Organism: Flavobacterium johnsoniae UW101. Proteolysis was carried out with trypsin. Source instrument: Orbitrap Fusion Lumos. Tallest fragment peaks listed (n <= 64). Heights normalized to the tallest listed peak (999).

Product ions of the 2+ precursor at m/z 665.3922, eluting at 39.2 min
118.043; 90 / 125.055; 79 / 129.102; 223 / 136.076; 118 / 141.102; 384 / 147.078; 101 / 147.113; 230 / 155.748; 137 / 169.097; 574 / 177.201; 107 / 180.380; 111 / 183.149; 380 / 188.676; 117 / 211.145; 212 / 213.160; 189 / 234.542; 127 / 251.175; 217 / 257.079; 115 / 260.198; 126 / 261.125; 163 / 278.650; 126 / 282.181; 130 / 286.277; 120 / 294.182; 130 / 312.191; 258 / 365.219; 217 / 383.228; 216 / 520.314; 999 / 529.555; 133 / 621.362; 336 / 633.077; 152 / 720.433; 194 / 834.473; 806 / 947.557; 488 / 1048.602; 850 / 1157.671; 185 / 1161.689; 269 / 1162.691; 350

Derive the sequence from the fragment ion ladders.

The neutral mass is 1328.770 Da for the 2+ precursor at m/z 665.3922.

y-ion ladder, read starting at the C-terminus, from H2O plus a proton (19.018):
y1 147.113: +128.095 = K
y2 260.198: +113.085 = L/I
y4 520.314: +260.116 = a mass that would fit L/I + M(+15.99), or P + Y
y5 621.362: +101.048 = T
y6 720.433: +99.071 = V
y7 834.473: +114.040 = N
y8 947.557: +113.084 = L/I
y9 1048.602: +101.045 = T
y10 1161.689: +113.087 = L/I
The last y ion falls 168.09 short of MH+, which corresponds to a mass that would fit A + P

b series from the N-terminal end, starting value H+ (1.007):
b2 169.097: +168.090 = a mass that would fit A + P
b3 282.181: +113.084 = L/I
b4 383.228: +101.047 = T

So far the sequence reads <gap 168.090>LTLNVT<gap 260.116>LK, with masses in place of the unread parts. Leu and Ile weigh the same, so both are written L.

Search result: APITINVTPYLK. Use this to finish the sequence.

168.090 Da is AP, whose residues add up to 168.090.
260.116 Da is PY, whose residues add up to 260.116.
Calculated mass 1328.770 Da; observed 1328.770 Da.

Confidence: near certain
Fragment matches: [(129.102, "y1-H2O"), (136.076, "immonium Y"), (141.102, "a2"), (147.113, "y1"), (169.097, "b2"), (183.149, "PI-CO internal"), (211.145, "PI internal"), (260.198, "y2"), (261.125, "PY internal"), (282.181, "b3"), (294.182, "PIT-H2O internal"), (312.191, "PIT internal"), (365.219, "b4-H2O"), (383.228, "b4"), (520.314, "y4"), (621.362, "y5"), (720.433, "y6"), (834.473, "y7"), (947.557, "y8"), (1048.602, "y9"), (1161.689, "y10"), (1162.691, "y10 M+1")]